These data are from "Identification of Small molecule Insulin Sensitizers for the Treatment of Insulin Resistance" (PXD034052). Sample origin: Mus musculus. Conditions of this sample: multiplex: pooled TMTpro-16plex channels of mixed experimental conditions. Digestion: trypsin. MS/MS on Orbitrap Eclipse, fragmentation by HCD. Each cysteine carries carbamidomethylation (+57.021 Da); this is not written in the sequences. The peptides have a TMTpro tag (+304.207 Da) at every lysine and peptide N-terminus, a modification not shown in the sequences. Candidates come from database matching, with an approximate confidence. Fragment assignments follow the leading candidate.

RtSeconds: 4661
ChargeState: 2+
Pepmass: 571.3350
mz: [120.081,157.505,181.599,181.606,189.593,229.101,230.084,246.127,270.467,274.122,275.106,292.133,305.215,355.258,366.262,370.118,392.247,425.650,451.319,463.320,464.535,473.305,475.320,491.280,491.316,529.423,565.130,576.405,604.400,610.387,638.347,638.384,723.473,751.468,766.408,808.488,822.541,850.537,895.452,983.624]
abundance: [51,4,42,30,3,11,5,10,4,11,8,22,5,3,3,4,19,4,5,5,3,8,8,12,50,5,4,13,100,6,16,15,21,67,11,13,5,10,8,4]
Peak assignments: y2 +CL 292.133 | b1 +S 392.247 | b2 +V 491.316 | b3 +L 604.400 | b4 +F 751.468 | b5 +V 850.537 | y2-H2O 274.122 | b2-H2O 473.305 | a2 463.320 | a3 576.405 | a4 723.473 | a5 822.541 | immonium F 120.081 | intact tag 305.215
Peptide call: SVLFVCL (confidence 95%)
Modified residues: only the fixed ones; Formula: C47[13C]7H89N9[15N]2O13S; Calculated mass: 1140.6538 Da; Error: +1.5 ppm; Intensity explained: 62%; Backbone bonds with an ion: 5 of 6; Protein: Low molecular weight phosphotyrosine protein phosphatase (Acp1, Q9D358); Residues: 8-14; Precursor neutral mass: 1140.655 Da; Cleavage: one end was not made by the enzyme; Stretches of unproven order: C6-L7